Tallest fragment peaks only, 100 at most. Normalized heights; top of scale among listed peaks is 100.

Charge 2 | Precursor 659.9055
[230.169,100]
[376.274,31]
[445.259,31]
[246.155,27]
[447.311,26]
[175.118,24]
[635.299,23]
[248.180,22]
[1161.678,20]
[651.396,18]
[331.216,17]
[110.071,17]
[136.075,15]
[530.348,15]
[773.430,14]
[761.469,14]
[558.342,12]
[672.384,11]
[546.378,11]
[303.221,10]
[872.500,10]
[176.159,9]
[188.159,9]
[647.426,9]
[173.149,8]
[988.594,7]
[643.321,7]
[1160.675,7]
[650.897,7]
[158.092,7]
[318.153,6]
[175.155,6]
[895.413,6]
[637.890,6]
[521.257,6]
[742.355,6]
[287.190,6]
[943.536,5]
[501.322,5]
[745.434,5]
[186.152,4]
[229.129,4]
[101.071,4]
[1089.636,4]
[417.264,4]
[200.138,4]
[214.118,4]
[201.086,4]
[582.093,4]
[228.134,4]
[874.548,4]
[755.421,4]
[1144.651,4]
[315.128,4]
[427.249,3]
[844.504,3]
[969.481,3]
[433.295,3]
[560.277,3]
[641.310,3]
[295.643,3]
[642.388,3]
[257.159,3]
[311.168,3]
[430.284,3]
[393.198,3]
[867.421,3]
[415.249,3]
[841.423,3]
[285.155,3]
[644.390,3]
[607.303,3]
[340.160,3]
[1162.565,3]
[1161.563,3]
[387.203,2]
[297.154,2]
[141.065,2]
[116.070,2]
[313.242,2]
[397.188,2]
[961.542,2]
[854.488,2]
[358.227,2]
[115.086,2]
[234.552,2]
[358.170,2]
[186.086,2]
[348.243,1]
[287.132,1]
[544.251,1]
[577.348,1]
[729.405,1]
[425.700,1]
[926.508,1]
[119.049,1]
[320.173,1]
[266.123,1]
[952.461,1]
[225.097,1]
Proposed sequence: [+229.1629]-TNINTVAK[+229.1629]
Estimated confidence: secure
Next best: none in contention
Mods: a TMT 6/10/11-plex tag on the N-terminus and a TMT 6/10/11-plex tag on K8; Chemical formula: C52[13C]8H105N13[15N]2O17; Theoretical neutral mass: 1317.8022 Da; Cleavages seen: 7 of 7; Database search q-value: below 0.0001; From protein: Zinc finger protein 292 (Zfp292, Q9Z2U2); Protein positions: 622-629; Protein's organism: Mus musculus; Precursor neutral mass: 1317.796 Da; Order taken from the database: none
Peak identities:
376.274 y1+
447.311 y2+
546.378 y3+
647.426 y4+
761.469 y5+
874.548 y6+
988.594 y7+
331.216 b1+
445.259 b2+
558.342 b3+
672.384 b4+
773.430 b5+
872.500 b6+
943.536 b7+
430.284 y2-NH3+
427.249 b2-H2O+
755.421 b5-H2O+
854.488 b6-H2O+
926.508 b7-NH3+
303.221 a1+
417.264 a2+
530.348 a3+
644.390 a4+
745.434 a5+
844.504 a6+
650.897 p-H2O++
651.396 p-NH3++
230.169 intact tag

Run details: The specimen is from Mus musculus. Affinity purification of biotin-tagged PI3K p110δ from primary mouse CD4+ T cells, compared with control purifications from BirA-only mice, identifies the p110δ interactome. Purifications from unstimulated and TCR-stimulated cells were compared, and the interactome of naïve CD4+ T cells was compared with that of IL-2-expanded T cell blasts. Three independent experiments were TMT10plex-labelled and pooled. The digestion used trypsin. The peptide ions were fragmented by HCD; the mass spectrometer was Q Exactive Plus.